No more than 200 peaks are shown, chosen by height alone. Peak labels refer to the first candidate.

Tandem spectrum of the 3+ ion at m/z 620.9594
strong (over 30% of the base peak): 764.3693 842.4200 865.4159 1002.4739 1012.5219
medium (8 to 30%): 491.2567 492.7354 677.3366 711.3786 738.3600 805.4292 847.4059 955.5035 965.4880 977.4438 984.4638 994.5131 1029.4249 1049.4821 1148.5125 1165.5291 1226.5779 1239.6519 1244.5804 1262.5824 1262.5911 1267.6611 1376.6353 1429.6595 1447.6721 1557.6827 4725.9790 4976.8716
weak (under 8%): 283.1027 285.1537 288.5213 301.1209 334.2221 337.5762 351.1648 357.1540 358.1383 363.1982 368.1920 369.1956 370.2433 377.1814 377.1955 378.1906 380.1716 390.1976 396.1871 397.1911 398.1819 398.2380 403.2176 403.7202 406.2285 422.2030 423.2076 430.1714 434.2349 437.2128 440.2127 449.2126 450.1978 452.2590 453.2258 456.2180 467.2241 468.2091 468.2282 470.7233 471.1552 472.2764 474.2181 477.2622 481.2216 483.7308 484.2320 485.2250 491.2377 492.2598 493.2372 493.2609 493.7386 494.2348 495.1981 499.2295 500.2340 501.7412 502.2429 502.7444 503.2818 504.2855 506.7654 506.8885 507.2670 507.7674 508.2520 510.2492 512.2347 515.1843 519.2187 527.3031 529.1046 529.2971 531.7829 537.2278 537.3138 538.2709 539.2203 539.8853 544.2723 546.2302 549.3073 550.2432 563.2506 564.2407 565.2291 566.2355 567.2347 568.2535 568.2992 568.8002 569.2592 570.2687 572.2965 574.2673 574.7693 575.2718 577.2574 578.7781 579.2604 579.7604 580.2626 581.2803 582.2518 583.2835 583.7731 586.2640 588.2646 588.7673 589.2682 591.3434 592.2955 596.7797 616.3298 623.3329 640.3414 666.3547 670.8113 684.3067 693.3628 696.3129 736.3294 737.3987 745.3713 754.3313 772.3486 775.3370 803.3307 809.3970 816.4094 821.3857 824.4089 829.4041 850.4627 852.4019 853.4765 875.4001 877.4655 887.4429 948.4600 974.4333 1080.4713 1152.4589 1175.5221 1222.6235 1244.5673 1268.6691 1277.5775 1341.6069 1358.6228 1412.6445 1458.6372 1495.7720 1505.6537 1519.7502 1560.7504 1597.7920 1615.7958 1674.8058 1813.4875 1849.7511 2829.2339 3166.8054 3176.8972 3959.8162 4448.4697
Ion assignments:
363.20,y3+ +STR
434.23,y4+ +A
491.26,y5+ +G
677.34,y6+ +W
764.37,y7+ +S
865.42,y8+ +T
1002.47,y9+ +H
501.74,y9++
1165.53,y10+ +Y
1262.59,y11+ +P
1376.64,y12+ +N
1447.67,y13+ +A
1560.75,y14+ +L
1674.81,y15+ +N
847.41,y8-H2O+
984.46,y9-H2O+
492.74,y9-H2O++
1148.51,y10-NH3+
574.27,y10-H2O++
1244.58,y11-H2O+
1358.62,y12-H2O+
1429.66,y13-H2O+
283.10,b3-H2O+
396.19,b4-H2O+
467.22,b5-H2O+
468.21,b5-NH3+
582.25,b6-NH3+
1080.47,b10-NH3+
285.15,internal-GNL
398.18,internal-PYH
499.23,internal-PYHT
586.26,internal-PYHTS
397.19,b4-H2O+ isotope
468.23,b5-H2O+ isotope
492.26,y5+ isotope
493.24,y9-H2O++ isotope
493.26,y5+ 2nd isotope
493.74,y9-H2O++ 2nd isotope
500.23,internal-PYHT isotope
502.24,y9++ isotope
502.74,y9++ 2nd isotope
574.77,y10-H2O++ isotope
575.27,y10-H2O++ 2nd isotope
Likeliest peptide: EGNLANPYHTSWGASTR
Confidence: secure, 99%
Modified residues: none | Theoretical neutral mass: 1859.8551 Da | Cleavages seen: 13 of 16 | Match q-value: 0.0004 | Precursor neutral mass: 1859.856 Da | Order not fixed by the main ion series: E1-G2, S15-R17

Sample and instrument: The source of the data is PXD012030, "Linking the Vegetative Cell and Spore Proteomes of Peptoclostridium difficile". The sample was sourced from Clostridioides difficile 630. Sample conditions: strain: 630; method: 15N metabolic labelling; ZIC-HILIC fractionation; nanoLC FT-ICR MS/MS. Cleavage enzyme: trypsin.